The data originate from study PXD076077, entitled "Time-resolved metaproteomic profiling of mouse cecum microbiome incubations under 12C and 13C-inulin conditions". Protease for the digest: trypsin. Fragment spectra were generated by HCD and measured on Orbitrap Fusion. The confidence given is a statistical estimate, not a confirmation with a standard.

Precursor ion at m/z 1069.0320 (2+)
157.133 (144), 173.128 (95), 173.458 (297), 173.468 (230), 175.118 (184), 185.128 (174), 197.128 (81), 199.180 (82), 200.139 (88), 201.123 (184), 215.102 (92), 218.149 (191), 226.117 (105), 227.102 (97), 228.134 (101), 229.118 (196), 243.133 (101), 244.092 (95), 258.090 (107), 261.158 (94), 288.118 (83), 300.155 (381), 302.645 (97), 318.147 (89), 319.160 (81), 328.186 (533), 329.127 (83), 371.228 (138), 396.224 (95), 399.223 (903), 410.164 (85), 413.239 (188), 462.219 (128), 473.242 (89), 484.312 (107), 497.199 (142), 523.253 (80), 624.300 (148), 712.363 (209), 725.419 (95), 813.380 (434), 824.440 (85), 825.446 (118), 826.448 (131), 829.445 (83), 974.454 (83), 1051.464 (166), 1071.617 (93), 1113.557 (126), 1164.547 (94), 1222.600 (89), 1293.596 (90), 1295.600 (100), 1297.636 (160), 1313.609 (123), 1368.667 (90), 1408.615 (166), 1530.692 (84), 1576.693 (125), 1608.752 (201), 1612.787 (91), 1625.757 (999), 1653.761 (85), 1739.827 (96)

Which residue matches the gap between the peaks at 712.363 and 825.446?
Gap: 113.083 | Match: leucine or isoleucine (L/I) | Residue mass: 113.084

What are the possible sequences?
VDIALPC[Carbamidomethyl]ATQNELHLEDAK
Confidence in the match: 99%

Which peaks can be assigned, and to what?
218.149 = y2; 462.219 = y4; 712.363 = y6; 825.446 = y7; 1297.636 = y11; 1368.667 = y12; 1625.757 = y14; 813.380 = y14++; 215.102 = b2; 328.186 = b3; 399.223 = b4; 200.139 = y2-H2O; 201.123 = y2-NH3; 1295.600 = b12-NH3; 371.228 = a4; 157.133 = internal IA-CO; 185.128 = internal IA; 229.118 = internal DI; 243.133 = internal EL; 244.092 = internal NE; 258.090 = internal PC[Carbamidomethyl]; 300.155 = internal DIA; 329.127 = internal PC[Carbamidomethyl]A; 413.239 = internal DIAL

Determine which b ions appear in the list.
b2, b3 and b4.